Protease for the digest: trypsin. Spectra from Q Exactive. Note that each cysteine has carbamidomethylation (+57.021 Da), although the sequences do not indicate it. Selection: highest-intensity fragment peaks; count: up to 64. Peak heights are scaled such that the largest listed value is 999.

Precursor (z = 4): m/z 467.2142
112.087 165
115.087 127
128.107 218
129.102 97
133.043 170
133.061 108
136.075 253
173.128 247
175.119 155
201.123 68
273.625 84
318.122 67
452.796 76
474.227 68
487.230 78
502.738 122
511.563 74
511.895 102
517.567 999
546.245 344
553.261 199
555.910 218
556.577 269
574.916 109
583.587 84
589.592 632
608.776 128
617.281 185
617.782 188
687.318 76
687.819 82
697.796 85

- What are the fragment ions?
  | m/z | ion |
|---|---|
| 175.119 | y1 |
| 546.245 | y4 |
| 273.625 | y4²⁺ |
| 617.281 | y5 |
| 474.227 | y8²⁺ |
| 502.738 | y9²⁺ |
| 553.261 | y10²⁺ |
| 617.782 | y11²⁺ |
| 517.567 | y13³⁺ |
| 555.910 | y14³⁺ |
| 589.592 | y15³⁺ |
| 201.123 | b2 |
| 318.122 | y2-NH3 |
| 608.776 | y11-H2O²⁺ |
| 687.318 | y12-NH3²⁺ |
| 173.128 | a2 |
| 112.087 | R-NH3 immonium |
| 133.043 | C(cam) immonium |
| 687.819 | y12-NH3²⁺ M+1 |

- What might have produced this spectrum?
  VTDCRETGSSRAPNCR, 99%

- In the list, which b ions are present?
  b2.